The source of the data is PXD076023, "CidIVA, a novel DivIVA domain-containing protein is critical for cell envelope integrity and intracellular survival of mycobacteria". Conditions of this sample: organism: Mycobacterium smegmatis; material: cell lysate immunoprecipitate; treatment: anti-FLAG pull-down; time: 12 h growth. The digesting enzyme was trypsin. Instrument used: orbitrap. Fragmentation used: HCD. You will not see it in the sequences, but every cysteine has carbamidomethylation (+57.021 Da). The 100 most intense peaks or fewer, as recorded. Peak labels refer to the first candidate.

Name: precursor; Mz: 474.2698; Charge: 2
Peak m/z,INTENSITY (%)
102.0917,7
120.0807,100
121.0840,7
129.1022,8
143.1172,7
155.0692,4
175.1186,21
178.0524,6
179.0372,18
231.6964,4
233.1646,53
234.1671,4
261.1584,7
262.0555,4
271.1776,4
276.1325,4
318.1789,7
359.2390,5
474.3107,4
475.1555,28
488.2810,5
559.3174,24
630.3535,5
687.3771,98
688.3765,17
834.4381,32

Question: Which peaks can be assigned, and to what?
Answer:
y(1) +R	175.1186
y(3) +AI	359.2390
y(4) +E	488.2810
y(5) +A	559.3174
y(6) +A	630.3535
y(7) +G	687.3771
y(8) +F	834.4381
b(2) +LF	261.1584
b(3) +G	318.1789
y(2)-NH3	271.1776
a(2)	233.1646
internal FGA	276.1325
imm F	120.0807
imm F M+1	121.0840
a(2) M+1	234.1671
y(7) M+1	688.3765

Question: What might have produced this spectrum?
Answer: LFGAAEAIR, probability 99%

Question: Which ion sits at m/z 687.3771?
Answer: At m/z 687.3771 the ion is y(7), which denotes the last 7 residues (GAAEAIR), charge 1+.